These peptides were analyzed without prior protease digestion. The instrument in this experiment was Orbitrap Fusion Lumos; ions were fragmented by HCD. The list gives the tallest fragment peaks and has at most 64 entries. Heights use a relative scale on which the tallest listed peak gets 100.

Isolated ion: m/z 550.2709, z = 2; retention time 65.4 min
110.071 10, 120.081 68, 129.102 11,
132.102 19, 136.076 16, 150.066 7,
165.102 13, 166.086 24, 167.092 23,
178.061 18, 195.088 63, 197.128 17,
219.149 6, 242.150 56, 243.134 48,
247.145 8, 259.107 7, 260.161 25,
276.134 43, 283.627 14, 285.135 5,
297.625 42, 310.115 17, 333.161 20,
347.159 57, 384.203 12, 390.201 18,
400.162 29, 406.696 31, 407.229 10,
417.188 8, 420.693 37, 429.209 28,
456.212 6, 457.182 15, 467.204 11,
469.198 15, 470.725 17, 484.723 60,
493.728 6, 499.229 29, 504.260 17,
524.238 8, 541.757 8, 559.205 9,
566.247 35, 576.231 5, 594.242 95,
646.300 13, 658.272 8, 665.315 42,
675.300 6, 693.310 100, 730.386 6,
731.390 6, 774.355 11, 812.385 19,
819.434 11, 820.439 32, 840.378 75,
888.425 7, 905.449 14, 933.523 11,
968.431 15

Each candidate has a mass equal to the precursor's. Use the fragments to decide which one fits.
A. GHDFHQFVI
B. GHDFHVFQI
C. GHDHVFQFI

(B)
Match counts for b and y ions: 9 for A, 15 for B and 9 for C.

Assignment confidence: firm, 99%
Identified fragments:
mz,ion
110.071,H immonium
120.081,F immonium
132.102,y1
167.092,a2
195.088,b2
219.149,int. VF-CO
242.150,y2-H2O
243.134,y2-NH3
247.145,int. VF
260.161,y2
276.134,int. FQ
285.135,int. FH
297.625,b5++
310.115,b3
347.159,b6++
384.203,int. FHV
390.201,y3-NH3
400.162,int. HDF
407.229,y3
420.693,b7++
457.182,b4
484.723,b8++
499.229,int. DFHV
541.757,precursor-NH3++
566.247,a5
576.231,b5-H2O
594.242,b5
665.315,a6
675.300,b6-H2O
693.310,b6
812.385,a7
840.378,b7
888.425,y7-NH3
905.449,y7
968.431,b8